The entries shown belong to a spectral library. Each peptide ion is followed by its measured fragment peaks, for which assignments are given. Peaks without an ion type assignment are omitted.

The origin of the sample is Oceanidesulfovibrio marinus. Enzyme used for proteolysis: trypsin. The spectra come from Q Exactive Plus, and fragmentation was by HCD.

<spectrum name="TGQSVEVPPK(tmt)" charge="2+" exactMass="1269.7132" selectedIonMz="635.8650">
<mz>101.07 159.08 230.17 287.13 298.14 316.15 356.16 374.17 376.27 455.23 473.23 473.33 552.37 570.38 584.27 669.45 798.49 897.56 984.59</mz>
<h>9 4 25 13 4 5 6 5 50 6 4 13 4 100 5 12 10 3 3</h>
<ann>"immonium Q" "b2" "tag ion" "b3" "int SVE-H2O" "int SVE" "b4-H2O" "b4" "y1" "b5-H2O" "b5" "y2" "y3-H2O" "y3" "b6-H2O" "y4" "y5" "y6" "y7"</ann>
</spectrum>
How sure: almost certain